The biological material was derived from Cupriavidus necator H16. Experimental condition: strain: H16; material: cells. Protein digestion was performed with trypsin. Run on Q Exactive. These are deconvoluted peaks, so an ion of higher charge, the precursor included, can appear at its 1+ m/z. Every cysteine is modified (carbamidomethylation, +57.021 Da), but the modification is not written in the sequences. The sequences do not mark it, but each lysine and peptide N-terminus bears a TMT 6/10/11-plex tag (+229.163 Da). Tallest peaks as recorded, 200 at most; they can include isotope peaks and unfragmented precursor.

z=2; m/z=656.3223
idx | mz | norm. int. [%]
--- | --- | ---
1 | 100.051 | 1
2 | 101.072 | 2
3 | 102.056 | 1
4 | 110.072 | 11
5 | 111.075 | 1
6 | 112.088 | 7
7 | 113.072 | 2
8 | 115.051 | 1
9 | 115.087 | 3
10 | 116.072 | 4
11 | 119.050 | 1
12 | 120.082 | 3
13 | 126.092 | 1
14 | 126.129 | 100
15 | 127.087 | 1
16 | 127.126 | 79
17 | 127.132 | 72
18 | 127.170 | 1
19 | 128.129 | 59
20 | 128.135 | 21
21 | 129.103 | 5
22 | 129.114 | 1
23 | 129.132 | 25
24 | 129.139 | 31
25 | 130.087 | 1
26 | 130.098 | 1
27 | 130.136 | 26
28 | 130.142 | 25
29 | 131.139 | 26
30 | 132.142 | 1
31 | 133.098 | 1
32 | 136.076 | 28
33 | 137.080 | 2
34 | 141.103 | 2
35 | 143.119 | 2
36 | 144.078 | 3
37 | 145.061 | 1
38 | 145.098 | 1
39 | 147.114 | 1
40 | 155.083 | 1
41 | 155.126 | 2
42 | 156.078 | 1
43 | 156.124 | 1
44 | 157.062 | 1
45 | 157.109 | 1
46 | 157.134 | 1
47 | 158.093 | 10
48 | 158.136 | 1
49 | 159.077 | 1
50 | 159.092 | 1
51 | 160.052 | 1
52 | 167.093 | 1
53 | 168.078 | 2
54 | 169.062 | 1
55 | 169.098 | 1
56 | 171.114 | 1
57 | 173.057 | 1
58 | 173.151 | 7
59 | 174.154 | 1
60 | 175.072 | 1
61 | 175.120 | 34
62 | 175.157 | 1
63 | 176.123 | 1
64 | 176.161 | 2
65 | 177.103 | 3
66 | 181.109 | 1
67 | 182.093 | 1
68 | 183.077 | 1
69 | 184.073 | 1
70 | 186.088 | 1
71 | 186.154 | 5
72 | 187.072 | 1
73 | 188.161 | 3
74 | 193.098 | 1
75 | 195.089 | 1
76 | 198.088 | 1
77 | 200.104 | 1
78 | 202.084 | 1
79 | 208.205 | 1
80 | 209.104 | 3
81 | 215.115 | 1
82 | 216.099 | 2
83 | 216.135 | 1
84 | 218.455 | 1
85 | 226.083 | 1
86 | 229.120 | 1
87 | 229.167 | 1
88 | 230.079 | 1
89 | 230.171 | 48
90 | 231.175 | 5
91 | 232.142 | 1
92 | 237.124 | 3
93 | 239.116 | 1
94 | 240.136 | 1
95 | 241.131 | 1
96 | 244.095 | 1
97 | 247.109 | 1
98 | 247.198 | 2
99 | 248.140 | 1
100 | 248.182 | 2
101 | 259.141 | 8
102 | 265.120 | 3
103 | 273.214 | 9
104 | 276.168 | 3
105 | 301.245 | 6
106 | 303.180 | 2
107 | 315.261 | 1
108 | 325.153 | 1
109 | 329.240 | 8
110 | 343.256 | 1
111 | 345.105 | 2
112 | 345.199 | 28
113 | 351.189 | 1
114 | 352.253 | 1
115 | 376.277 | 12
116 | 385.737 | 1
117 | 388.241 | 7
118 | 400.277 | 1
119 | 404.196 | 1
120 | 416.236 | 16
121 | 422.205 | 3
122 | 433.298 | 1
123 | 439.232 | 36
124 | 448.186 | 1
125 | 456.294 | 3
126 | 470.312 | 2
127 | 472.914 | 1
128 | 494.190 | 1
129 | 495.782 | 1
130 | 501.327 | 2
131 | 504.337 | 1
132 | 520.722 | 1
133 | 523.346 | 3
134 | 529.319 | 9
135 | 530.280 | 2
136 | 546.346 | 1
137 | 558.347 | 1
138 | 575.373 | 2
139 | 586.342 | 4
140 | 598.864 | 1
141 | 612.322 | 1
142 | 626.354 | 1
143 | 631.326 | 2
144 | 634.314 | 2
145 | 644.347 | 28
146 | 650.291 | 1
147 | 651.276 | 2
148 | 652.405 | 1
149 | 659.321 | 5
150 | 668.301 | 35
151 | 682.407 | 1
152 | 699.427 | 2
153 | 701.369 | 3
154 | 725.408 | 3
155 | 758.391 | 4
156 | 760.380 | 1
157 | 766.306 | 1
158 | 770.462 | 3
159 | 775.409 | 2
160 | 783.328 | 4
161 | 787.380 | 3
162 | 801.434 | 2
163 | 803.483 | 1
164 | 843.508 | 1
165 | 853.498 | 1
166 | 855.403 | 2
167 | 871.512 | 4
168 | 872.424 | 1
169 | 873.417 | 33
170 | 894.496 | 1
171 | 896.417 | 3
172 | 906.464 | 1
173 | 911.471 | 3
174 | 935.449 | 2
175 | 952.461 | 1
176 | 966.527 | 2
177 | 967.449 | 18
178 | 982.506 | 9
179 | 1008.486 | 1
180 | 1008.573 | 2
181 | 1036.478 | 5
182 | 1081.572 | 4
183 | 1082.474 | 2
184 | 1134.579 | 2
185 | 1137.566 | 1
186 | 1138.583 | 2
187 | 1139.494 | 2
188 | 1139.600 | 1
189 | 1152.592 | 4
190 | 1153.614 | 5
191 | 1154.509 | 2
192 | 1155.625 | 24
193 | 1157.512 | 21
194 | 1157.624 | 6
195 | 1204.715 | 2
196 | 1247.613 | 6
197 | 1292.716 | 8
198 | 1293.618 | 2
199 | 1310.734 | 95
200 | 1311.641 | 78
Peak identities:
175.120 y1+
276.168 y2+
439.232 y3+
668.301 y6+
783.328 y7+
896.417 y8+
967.449 y9+
345.199 b1+
416.236 b2+
529.319 b3+
644.347 b4+
701.369 b5+
758.391 b6+
873.417 b7+
1036.478 b8+
157.109 y1-H2O+
158.093 y1-NH3+
259.141 y2-NH3+
422.205 y3-NH3+
650.291 y6-H2O+
651.276 y6-NH3+
766.306 y7-NH3+
855.403 b7-H2O+
388.241 a2+
501.327 a3+
1008.486 a8+
1311.641 prec+
230.079 internal DGG
345.105 internal DGGD
112.088 imm(R-NH3)
129.114 imm(R)
136.076 imm(Y)
230.171 cleaved tag
126.129 reporter ion
127.126 reporter ion
127.132 reporter ion
128.129 reporter ion
128.135 reporter ion
129.132 reporter ion
129.139 reporter ion
130.136 reporter ion
130.142 reporter ion
131.139 reporter ion
132.142 reporter ion isotope
137.080 imm(Y) isotope
176.123 y1+ isotope
231.175 cleaved tag isotope
Proposed peptide: DALDGGDYTR
Match probability: 0.99
Modified residues: only the fixed ones
Calculated monoisotopic mass: 1310.6305 Da
Precursor error: -0.4 ppm
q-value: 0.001